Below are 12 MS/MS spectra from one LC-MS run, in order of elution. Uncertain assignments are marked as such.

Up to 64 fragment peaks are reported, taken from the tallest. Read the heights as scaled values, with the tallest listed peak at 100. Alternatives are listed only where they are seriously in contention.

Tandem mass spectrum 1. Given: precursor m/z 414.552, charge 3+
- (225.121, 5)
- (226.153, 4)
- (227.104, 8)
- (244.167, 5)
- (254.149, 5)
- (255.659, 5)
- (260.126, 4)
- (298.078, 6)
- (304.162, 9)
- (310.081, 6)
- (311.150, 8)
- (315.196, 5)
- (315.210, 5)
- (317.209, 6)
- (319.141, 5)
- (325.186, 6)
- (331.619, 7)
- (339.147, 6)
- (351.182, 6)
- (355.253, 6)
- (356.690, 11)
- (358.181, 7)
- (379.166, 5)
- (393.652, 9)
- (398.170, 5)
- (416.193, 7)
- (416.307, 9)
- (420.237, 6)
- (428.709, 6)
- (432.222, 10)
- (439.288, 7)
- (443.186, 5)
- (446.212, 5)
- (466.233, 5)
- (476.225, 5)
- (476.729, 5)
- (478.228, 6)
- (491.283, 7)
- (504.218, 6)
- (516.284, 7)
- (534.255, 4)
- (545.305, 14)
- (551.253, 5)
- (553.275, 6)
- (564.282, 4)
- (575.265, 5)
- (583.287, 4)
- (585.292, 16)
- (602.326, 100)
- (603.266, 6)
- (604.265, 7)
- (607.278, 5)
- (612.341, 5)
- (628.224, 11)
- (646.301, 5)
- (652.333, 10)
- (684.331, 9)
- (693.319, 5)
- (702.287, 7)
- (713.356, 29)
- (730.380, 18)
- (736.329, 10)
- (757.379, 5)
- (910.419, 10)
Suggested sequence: AAS(-18.01)LAGHAHEAPK
Estimated probability: 0.25
Alternatives: PTAGEIQIAGER [0.15]
Another sequence also explains some of the peaks.
Marked peaks, taking the likeliest candidate:
y2 244.167
y6 652.333
b4 325.186
y2-H2O 226.153
y5-NH3 564.282

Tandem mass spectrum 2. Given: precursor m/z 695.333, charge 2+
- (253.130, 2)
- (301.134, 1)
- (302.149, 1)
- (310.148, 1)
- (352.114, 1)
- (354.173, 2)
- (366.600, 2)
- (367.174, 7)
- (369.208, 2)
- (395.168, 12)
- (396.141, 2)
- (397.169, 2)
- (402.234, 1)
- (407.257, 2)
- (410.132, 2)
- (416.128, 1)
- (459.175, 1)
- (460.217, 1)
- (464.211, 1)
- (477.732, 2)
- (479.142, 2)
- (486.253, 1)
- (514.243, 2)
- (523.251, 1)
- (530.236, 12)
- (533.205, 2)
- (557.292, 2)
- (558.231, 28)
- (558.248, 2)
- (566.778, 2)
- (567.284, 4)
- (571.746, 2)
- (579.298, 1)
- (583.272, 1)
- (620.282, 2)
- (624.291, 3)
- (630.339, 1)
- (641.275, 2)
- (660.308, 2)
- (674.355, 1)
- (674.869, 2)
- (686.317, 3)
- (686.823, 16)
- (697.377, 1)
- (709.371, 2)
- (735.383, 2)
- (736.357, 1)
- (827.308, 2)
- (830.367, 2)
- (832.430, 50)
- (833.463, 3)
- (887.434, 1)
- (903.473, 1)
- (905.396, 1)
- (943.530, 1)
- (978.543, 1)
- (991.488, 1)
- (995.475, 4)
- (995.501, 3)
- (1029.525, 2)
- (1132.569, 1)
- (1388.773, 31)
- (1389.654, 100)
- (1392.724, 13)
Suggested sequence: AADHYPGFEGVAR
Estimated probability: 0.55
Alternatives: -
Marked peaks:
y7 735.383
y8 832.430
y9 995.501
y10 1132.569
y10^2 566.778
y11^2 624.291
b4 395.168
b5 558.231
a4 367.174
a5 530.236
precursor-H2O^2 686.317
precursor-NH3^2 686.823
precursor 1389.654
internal PGF 302.149

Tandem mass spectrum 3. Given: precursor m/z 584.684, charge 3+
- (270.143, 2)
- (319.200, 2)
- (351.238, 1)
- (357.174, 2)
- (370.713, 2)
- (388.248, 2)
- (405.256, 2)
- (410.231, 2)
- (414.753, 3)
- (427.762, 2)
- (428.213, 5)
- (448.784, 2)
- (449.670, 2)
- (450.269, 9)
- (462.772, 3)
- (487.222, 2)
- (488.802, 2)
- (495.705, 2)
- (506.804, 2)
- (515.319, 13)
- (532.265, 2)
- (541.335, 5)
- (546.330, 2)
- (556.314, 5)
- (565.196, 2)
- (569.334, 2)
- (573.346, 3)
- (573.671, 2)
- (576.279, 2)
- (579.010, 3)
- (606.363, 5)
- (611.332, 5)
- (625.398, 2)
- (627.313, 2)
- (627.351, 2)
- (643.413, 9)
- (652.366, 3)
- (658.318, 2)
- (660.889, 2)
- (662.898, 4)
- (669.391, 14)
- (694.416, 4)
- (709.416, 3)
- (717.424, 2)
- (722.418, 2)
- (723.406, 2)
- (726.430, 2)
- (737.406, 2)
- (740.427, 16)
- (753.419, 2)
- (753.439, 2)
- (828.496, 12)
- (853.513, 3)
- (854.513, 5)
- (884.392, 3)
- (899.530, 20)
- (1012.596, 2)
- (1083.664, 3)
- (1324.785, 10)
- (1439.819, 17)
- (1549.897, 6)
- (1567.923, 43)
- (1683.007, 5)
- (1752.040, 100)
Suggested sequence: ALKDLQAIAGQKPVATK
Estimated probability: 0.99
Alternatives: -
Marked peaks:
y3 319.200
y5 515.319
y6 643.413
y8 828.496
y8^2 414.753
y9 899.530
y9^2 450.269
y10 1012.596
y10^2 506.804
y11 1083.664
y12^2 606.363
y13 1324.785
y13^2 662.898
y14 1439.819
y15 1567.923
b5 541.335
b6 669.391
b7 740.427
b7^2 370.713
b8 853.513
b9^2 462.772
b14^2 717.424
y6-H2O 625.398
y15-H2O 1549.897
b6-NH3 652.366
b7-H2O 722.418
b7-NH3 723.406
precursor-NH3^3 579.010
precursor 1752.040
internal DLQ 357.174
internal DLQA 428.213

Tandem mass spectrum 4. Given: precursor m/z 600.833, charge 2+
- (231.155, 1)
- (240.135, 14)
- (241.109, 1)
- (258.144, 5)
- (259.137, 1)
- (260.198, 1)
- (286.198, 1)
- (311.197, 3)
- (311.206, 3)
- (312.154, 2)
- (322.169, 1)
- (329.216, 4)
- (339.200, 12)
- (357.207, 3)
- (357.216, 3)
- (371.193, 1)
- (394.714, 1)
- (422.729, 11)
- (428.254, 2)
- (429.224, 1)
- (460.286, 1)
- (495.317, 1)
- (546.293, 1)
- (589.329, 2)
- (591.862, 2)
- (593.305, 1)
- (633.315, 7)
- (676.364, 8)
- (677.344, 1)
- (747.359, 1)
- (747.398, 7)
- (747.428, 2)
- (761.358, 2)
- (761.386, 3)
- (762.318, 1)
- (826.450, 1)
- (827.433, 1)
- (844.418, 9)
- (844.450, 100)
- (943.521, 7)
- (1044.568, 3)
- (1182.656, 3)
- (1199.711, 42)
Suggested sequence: GVTVPASELATR
Estimated probability: 0.99
Alternatives: -
Marked peaks:
y4 460.286
y5 589.329
y6 676.364
y7 747.398
y8 844.450
y8^2 422.729
y9 943.521
y10 1044.568
b3 258.144
b4 357.216
y2-NH3 259.137
b3-H2O 240.135
b4-H2O 339.200
a4 329.216

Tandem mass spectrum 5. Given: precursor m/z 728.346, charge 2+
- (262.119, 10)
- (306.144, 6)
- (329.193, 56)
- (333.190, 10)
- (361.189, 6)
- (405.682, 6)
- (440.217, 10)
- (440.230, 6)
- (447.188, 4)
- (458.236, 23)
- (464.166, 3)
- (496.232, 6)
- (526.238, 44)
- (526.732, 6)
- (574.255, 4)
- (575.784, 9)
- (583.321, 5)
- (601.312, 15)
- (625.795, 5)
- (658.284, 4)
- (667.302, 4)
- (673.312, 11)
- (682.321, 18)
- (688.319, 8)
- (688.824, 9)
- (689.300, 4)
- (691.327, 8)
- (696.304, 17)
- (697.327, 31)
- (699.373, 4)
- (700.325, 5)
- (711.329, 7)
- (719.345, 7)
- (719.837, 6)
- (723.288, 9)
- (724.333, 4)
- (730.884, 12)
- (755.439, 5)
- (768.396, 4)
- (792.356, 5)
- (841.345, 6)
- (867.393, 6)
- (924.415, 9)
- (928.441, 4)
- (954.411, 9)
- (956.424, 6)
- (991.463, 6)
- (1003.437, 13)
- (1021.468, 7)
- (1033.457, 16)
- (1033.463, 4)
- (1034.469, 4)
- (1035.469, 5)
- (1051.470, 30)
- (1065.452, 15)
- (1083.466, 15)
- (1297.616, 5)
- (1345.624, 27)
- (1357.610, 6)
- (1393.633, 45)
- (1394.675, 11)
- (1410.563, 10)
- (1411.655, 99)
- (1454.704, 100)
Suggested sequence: not identified

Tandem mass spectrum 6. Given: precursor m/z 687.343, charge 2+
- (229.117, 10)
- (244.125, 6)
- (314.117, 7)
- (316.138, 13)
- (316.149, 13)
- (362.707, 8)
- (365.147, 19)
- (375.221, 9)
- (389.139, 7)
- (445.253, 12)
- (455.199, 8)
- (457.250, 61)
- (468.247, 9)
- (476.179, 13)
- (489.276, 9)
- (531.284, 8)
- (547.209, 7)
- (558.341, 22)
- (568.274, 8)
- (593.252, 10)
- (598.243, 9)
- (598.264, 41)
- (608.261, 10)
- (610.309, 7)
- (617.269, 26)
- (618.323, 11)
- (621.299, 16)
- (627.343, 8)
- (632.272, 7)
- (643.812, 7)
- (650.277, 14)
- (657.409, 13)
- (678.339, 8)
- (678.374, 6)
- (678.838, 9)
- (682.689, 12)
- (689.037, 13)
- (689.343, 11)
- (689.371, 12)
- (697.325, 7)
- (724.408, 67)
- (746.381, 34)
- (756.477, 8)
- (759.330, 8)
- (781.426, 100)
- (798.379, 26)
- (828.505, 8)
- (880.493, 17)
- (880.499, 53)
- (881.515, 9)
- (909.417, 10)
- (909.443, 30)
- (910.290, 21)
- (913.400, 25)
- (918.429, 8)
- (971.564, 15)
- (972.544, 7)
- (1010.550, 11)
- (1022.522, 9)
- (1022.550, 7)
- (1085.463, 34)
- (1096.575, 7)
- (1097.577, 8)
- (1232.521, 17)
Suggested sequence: SW(+3.99)SEVGPGLPNAR
Estimated probability: 0.85
Alternatives: -
Marked peaks:
y4 457.250
y7 724.408
y7^2 362.707
y8 781.426
y9 880.499
y11 1096.575
b3 365.147
b5 593.252
b6 650.277
b4-H2O 476.179
b6-H2O 632.272
precursor-H2O^2 678.339
internal SEV 316.149
precursor-H2O^2+i 678.838
y11+i 1097.577

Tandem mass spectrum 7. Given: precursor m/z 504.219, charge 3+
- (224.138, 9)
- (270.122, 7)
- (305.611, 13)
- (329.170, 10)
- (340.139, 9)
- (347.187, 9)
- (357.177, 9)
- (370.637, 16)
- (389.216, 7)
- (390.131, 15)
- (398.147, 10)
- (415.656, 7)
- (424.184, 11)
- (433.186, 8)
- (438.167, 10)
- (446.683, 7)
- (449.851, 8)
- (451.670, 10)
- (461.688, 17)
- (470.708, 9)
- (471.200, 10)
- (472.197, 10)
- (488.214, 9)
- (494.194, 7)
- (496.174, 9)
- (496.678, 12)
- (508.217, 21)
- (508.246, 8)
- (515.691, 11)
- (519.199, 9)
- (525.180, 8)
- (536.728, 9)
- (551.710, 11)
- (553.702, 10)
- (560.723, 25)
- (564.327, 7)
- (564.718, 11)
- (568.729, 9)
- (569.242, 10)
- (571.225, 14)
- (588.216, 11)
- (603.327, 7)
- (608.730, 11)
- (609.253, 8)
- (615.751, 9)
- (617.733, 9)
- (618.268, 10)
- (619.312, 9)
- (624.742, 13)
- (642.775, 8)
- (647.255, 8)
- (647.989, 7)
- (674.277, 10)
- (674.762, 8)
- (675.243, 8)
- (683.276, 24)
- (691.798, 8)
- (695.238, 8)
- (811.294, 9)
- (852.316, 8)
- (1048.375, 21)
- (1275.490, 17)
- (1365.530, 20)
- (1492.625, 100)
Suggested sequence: no reliable match

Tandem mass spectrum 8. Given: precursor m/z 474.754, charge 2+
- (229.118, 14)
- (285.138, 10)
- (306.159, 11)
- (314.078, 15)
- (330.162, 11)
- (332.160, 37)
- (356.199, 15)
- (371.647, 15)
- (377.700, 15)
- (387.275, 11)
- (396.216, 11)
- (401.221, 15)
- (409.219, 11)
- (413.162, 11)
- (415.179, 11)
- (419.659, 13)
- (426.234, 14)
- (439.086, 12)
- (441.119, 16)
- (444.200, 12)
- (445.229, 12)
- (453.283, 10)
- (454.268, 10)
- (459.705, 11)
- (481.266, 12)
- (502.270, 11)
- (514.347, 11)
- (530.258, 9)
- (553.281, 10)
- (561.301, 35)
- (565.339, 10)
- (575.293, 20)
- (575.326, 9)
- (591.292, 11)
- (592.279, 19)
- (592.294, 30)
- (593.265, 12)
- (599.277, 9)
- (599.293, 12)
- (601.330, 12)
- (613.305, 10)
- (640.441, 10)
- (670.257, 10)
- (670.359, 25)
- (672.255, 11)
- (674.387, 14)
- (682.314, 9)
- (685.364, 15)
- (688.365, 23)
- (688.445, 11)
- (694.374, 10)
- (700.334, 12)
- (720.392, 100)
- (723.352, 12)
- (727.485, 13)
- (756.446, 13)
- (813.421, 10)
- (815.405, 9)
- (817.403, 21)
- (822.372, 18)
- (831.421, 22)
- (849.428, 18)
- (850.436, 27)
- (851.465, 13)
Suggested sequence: VEKPFSEI
Estimated probability: 0.99
Alternatives: -
Marked peaks:
y5 592.294
y6 720.392
y7 849.428
b2 229.118
b4 454.268
b5 601.330
b6 688.365
b7 817.403
y3-H2O 330.162
y7-H2O 831.421
b6-H2O 670.359
internal PFS 332.160

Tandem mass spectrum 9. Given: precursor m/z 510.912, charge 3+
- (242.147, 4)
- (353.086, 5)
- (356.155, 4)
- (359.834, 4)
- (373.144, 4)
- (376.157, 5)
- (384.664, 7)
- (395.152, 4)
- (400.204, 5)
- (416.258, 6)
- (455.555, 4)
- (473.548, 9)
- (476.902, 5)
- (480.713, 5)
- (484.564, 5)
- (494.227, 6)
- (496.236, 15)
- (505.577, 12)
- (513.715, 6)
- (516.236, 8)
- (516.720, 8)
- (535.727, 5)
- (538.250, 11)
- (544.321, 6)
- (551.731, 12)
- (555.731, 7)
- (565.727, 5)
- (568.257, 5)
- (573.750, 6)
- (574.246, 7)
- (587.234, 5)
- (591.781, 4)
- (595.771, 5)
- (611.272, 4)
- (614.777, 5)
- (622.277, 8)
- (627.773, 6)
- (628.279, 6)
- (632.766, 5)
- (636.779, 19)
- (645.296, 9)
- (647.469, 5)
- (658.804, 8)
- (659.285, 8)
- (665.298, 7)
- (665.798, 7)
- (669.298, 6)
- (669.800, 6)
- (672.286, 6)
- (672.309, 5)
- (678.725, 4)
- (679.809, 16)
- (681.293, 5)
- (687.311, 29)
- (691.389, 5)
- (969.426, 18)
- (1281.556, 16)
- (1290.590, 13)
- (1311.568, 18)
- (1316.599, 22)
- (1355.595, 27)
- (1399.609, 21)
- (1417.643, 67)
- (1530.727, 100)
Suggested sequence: LGAVDSGTTFQALGR, carrying a calcium ion in place of two protons (+37.947 Da) at an undetermined site
Estimated probability: 0.40
Alternatives: -
Marked peaks:
y4 416.258
y5 544.321
y6 691.389
y11^2 595.771
y12^2 645.296
y14 1417.643
b3 242.147
y12-NH3^2 636.779
y13-NH3^2 672.309
y14-H2O 1399.609
precursor 1530.727

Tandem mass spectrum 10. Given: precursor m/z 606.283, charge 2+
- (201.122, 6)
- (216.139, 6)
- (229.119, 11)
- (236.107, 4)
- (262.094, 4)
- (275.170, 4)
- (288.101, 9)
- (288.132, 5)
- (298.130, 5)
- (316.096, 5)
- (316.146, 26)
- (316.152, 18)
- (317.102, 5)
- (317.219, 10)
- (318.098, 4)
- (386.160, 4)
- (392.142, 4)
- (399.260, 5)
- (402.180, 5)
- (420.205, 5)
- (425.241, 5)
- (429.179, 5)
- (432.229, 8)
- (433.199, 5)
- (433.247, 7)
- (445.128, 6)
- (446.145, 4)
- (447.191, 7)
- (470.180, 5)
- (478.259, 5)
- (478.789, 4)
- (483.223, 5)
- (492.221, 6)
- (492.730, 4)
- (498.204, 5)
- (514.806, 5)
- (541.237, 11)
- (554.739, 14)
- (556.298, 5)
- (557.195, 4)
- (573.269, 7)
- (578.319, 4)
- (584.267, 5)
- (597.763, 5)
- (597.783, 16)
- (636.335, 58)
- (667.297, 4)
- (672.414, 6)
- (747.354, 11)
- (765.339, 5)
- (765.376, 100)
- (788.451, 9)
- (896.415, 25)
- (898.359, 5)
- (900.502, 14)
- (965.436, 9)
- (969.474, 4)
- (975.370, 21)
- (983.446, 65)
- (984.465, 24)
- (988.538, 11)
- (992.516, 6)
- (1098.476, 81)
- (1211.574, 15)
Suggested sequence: LDSMEGFDGLK
Estimated probability: 0.99
Alternatives: -
Marked peaks:
y3 317.219
y6 636.335
y7 765.376
y8 896.415
y9 983.446
y10 1098.476
b2 229.119
b3 316.152
b4 447.191
y9-H2O 965.436
y9-H2O^2 483.223
b4-H2O 429.179
a2 201.122
precursor-NH3^2 597.763

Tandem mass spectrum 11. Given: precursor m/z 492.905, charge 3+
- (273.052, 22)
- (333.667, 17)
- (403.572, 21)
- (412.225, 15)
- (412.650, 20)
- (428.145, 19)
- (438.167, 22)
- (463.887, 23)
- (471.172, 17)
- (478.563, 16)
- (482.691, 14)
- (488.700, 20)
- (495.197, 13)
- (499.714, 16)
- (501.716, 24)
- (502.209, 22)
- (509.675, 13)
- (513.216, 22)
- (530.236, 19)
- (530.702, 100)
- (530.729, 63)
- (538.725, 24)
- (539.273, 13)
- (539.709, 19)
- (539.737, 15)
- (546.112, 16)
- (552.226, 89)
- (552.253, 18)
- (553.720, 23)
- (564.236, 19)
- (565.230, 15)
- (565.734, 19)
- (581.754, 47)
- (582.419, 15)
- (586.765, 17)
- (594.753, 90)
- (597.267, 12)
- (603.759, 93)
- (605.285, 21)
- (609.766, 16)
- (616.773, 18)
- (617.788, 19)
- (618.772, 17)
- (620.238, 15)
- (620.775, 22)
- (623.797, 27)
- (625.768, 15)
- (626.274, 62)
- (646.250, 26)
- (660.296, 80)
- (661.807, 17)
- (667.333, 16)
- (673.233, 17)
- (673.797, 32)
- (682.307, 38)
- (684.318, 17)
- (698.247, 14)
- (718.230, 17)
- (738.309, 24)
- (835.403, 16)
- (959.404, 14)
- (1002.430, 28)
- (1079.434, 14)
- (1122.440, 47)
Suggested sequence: not identified

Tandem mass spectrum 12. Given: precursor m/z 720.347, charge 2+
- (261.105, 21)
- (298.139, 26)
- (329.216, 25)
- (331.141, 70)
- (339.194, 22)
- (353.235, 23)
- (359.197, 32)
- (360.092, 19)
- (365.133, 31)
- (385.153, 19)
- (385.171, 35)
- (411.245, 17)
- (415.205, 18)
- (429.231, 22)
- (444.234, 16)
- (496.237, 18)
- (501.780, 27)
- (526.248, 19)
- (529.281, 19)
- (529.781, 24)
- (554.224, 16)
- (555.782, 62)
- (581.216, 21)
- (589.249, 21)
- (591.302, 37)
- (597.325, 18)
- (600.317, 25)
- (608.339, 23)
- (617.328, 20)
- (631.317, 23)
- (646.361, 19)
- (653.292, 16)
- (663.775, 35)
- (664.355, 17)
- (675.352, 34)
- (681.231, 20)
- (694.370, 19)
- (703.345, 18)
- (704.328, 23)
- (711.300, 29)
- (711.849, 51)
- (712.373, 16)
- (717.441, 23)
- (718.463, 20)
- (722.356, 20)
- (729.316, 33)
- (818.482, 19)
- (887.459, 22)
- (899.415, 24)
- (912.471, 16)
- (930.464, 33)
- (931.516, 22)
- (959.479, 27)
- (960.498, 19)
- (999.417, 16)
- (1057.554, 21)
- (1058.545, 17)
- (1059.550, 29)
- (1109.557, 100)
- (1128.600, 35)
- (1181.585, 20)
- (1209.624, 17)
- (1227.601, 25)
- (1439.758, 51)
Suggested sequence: QMAPLGLGHAVWC(+57.02)
Estimated probability: 0.45
Alternatives: -
Marked peaks:
y2 365.133
y6 729.316
y8 899.415
y10 1109.557
b3 331.141
b12^2 631.317
b7-NH3 694.370
b9-H2O 887.459
b9-H2O^2 444.234
b10-NH3 959.479
b11-H2O 1057.554
b11-NH3 1058.545
b11-H2O^2 529.281
b11-NH3^2 529.781
precursor-NH3^2 711.849

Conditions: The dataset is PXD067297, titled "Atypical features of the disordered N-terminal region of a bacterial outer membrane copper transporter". Sample organism: Caulobacter vibrioides NA1000. The sample: strain: NA1000; medium: PYE. Proteins were subjected to digestion with trypsin. Mass spectrometer: timsTOF Pro.